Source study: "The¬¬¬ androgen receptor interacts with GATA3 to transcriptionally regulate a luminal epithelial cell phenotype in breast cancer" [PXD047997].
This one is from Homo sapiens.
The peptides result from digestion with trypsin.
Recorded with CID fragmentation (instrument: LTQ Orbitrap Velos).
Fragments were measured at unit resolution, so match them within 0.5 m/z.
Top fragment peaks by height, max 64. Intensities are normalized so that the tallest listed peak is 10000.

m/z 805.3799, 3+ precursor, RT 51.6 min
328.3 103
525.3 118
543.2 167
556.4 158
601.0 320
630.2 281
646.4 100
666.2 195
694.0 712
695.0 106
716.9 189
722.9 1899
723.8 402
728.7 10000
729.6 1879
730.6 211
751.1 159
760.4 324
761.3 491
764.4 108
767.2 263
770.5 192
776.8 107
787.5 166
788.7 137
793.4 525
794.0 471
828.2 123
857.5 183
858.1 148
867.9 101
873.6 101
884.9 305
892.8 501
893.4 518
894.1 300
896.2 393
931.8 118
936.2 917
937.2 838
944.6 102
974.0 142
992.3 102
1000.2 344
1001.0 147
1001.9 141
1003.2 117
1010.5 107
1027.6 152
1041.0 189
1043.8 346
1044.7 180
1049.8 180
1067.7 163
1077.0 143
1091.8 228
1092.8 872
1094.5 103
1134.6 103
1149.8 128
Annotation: 630.2 -> b6+ | 722.9 -> y21-H2O+++ | 728.7 -> y21+++ | 760.4 -> y7+ | 767.2 -> y22+++ | 884.9 -> b17++ | 893.4 -> y17++ | 936.2 -> y18++ | 1092.8 -> y21++
Best hit: DDPSQSANVLGEAQ[+0.9840]KLNDSQ[+0.9840]APK (prob. 40%); or DDPSQSAN[+0.9840]VLGEAQKLNDSQ[+0.9840]APK (prob. 25%); or DDPSQSANVLGEAQKLN[+0.9840]DSQ[+0.9840]APK (prob. 20%); or DDPSQSANVLGEAQ[+0.9840]KLN[+0.9840]DSQAPK (prob. 5%)
These differ only in where the modification sits.
Protein: Immunoglobulin G-binding protein A (spa, P38507); Location: 70-92